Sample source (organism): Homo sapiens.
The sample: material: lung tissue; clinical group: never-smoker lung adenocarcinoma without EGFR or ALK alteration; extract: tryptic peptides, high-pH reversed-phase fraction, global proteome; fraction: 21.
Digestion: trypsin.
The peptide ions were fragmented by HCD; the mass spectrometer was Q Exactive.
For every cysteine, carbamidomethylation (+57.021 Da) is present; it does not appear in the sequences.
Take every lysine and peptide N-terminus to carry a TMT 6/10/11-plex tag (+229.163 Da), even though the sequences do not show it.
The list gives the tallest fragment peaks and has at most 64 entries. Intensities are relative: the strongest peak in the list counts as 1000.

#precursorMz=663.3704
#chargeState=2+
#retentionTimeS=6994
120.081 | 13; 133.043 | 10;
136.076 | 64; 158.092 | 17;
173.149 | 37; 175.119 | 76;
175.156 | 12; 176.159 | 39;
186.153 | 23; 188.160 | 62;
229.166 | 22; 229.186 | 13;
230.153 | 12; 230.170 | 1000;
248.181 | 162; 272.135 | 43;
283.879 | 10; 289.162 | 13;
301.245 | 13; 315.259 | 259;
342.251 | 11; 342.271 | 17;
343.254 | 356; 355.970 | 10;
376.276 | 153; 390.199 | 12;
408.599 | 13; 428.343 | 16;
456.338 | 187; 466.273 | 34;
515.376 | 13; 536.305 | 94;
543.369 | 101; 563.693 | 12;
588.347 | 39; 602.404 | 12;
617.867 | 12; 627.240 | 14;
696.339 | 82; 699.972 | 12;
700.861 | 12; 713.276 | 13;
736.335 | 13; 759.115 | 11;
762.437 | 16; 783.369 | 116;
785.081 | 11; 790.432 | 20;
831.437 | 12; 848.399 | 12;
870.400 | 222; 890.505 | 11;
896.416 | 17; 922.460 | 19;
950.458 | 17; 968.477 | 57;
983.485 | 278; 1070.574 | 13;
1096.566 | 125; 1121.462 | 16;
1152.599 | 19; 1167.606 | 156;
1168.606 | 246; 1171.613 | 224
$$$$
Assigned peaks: 376.276 -> y1, 536.305 -> y2, 696.339 -> y3, 783.369 -> y4, 870.400 -> y5, 983.485 -> y6, 343.254 -> b1, 456.338 -> b2, 543.369 -> b3, 790.432 -> b5, 950.458 -> b6, 315.259 -> a1, 428.343 -> a2, 515.376 -> a3, 762.437 -> a5, 133.043 -> imm C(cam), 230.170 -> tag ion
Putative IDs:
1. ILSSCCK, probability 0.99
Elemental formula: C50[13C]8H102N12[15N]2O16S2
Precursor error: +1.0 ppm
Matched intensity: 62%
Cleavages seen: 6 of 6
Protein: Syntaxin-binding protein 2 (STXBP2, Q15833)
Protein positions: 40-46
Organism: Homo sapiens
Measured neutral mass: 1324.726 Da